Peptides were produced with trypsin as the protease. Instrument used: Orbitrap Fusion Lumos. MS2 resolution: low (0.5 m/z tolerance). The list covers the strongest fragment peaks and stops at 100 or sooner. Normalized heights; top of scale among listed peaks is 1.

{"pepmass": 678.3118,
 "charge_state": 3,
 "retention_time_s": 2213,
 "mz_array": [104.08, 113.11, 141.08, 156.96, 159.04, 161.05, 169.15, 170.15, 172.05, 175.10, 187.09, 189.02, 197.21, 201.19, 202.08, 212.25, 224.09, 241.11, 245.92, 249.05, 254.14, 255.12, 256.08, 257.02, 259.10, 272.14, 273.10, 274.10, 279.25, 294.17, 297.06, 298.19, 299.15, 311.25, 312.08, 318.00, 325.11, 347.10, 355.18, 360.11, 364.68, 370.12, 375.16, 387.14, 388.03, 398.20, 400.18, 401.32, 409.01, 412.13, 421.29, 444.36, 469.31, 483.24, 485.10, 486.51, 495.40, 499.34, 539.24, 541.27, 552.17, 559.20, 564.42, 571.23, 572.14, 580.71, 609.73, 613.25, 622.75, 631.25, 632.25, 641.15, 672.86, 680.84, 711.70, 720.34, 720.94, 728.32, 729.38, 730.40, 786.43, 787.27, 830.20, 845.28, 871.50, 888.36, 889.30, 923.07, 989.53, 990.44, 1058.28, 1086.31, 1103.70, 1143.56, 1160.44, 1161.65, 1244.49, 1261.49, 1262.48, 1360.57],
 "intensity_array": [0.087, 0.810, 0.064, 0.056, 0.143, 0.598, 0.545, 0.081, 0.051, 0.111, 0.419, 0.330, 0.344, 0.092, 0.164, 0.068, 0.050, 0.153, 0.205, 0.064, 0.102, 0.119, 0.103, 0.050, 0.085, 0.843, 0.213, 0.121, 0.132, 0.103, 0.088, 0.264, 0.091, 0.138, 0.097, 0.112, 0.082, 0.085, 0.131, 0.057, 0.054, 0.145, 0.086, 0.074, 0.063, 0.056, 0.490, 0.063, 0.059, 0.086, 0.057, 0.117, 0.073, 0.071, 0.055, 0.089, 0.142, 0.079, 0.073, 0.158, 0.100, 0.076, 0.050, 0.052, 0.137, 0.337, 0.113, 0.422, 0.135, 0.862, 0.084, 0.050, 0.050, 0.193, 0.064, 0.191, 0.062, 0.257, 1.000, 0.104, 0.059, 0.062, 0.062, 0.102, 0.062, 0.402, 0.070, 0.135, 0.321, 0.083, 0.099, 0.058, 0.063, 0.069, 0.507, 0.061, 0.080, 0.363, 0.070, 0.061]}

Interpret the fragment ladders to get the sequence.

With m/z 678.3118 and charge 3+, the precursor has a neutral mass of 2031.914 Da.

Reading the y ions from the C-terminus, with water plus a proton (19.018) as the start:
y1 175.10: +156.08 = R
y2 272.14: +97.04 = P
y3 400.18: +128.04 = K/Q
y4 499.34: +99.16 = V
y5 613.25: +113.91 = N
y6 728.32: +115.07 = D
y7 888.36: +160.04 = C(+57.02)
y8 989.53: +101.17 = T
y10 1160.44: +170.91 = possibly G + N
y11 1261.49: +101.05 = T
y12 1360.57: +99.08 = V
MH+ - last y ion: 672.35 = a gap (residues unknown)

b series | from N-terminus | start H+ (1.007):
b2 189.02: +188.01 = possibly G + M, or S + T
b3 245.92: +56.90 = G
b4 375.16: +129.24 = E

Joining the ladders at b 375.16 and y 1360.57: 298.20 = a gap (residues unknown)

Reading, N- to C-terminus: [188.01 Da]GE[298.20 Da]VT[170.91 Da]TC(+57.02)DNV(K/Q)PR (unresolved stretches are given as masses).

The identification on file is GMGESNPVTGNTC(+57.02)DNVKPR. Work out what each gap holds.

GM accounts for the 188.01 gap (calc. 188.062).
SNP accounts for the 298.20 gap (calc. 298.128).
GN accounts for the 170.91 gap (calc. 171.064).
Its calculated mass is 2031.910 Da, and the precursor gives 2031.914.

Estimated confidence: 0.99
Annotated peaks: y13^2 = 729.38; y11^2 = 631.25; y2 = 272.14; a2 = 161.05; y10 = 1160.44; y3 = 400.18; y5 = 613.25; y7 = 888.36; y11 = 1261.49; y10^2 = 580.71; b2 = 189.02; y8 = 989.53; y6 = 728.32; b3 = 245.92; y12^2 = 680.84; y13-H2O^2 = 720.34; y8^2 = 495.40; y17^2 = 923.07; y2-NH3 = 255.12; y1 = 175.10; y2-H2O = 254.14; y9^2 = 552.17; imm M = 104.08; b4 = 375.16; a4 = 347.10; y8 iso1 = 990.44; y11-NH3 = 1244.49; y4 = 499.34; y7 iso1 = 889.30; y11 iso1 = 1262.48; y3 iso1 = 401.32; y12 = 1360.57; y14^2 = 786.43; y1-H2O = 156.96; y6^2 = 364.68